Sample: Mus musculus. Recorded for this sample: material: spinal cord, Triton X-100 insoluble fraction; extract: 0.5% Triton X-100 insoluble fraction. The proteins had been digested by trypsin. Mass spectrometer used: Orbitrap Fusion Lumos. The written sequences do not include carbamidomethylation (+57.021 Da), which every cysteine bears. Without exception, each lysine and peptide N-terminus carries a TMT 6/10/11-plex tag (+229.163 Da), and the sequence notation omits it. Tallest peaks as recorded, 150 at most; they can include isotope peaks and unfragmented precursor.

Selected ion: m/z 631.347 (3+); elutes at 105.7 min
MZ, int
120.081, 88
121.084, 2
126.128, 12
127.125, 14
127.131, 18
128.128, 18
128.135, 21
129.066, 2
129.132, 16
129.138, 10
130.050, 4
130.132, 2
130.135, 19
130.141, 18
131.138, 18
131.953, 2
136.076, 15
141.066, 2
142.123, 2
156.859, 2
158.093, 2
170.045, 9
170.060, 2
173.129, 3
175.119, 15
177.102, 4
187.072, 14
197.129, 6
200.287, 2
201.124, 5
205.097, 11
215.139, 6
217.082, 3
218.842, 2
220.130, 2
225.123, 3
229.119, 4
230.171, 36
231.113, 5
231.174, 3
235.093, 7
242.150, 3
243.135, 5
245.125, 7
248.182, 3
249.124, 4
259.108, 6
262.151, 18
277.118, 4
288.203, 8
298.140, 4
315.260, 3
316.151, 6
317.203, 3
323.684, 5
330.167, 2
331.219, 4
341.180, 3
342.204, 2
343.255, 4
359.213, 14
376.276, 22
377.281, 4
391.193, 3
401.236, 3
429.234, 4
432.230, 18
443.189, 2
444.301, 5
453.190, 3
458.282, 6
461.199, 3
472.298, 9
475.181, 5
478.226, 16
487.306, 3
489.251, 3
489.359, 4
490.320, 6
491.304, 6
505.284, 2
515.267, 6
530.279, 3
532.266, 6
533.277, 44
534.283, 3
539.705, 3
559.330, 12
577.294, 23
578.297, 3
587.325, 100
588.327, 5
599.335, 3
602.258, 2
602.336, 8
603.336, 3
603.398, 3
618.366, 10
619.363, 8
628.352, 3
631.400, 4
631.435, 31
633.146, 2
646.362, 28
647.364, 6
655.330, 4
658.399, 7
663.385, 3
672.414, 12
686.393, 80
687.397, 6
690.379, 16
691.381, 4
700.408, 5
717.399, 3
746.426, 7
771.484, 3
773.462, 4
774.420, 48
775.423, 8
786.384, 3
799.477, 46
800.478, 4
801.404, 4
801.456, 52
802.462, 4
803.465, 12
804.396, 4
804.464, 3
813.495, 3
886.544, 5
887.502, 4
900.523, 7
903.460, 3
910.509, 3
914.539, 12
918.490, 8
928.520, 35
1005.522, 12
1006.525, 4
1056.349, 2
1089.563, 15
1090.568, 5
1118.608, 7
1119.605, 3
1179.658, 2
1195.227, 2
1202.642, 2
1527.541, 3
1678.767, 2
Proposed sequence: SDTLQISDLLVSESR (firm, 99%)
Calculated monoisotopic mass: 1891.0101 Da
Matched intensity: 40%
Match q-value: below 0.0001
Taxon: Mus musculus
Residues whose order the peaks leave open: none
Peak assignments:
  175.119 y_1+
  262.151 y_2+
  391.193 y_3+
  478.226 y_4+
  577.294 y_5+
  690.379 y_6+
  803.465 y_7+
  918.490 y_8+
  1005.522 y_9+
  1118.608 y_10+
  317.203 b_1+
  432.230 b_2+
  533.277 b_3+
  646.362 b_4+
  774.420 b_5+
  887.502 b_6+
  1089.563 b_8+
  1202.642 b_9+
  158.093 y_1-NH3+
  245.125 y_2-NH3+
  461.199 y_4-NH3+
  515.267 b_3-H2O+
  628.352 b_4-H2O+
  505.284 a_3+
  618.366 a_4+
  746.426 a_5+
  298.140 int(ISD-H2O)
  316.151 int(ISD)
  330.167 int(DTL)
  342.204 int(DLL)
  429.234 int(ISDL)
  230.171 whole tag
  126.128 reporter ion
  127.125 reporter ion
  127.131 reporter ion
  128.128 reporter ion
  128.135 reporter ion
  129.132 reporter ion
  129.138 reporter ion
  130.132 reporter ion
  130.135 reporter ion
  130.141 reporter ion
  131.138 reporter ion
  231.174 whole tag 13C
  534.283 b_3+ 13C
  578.297 y_5+ 13C
  647.364 b_4+ 13C
  691.381 y_6+ 13C
  775.423 b_5+ 13C
  804.464 y_7+ 13C
  1006.525 y_9+ 13C
  1090.568 b_8+ 13C
  1119.605 y_10+ 13C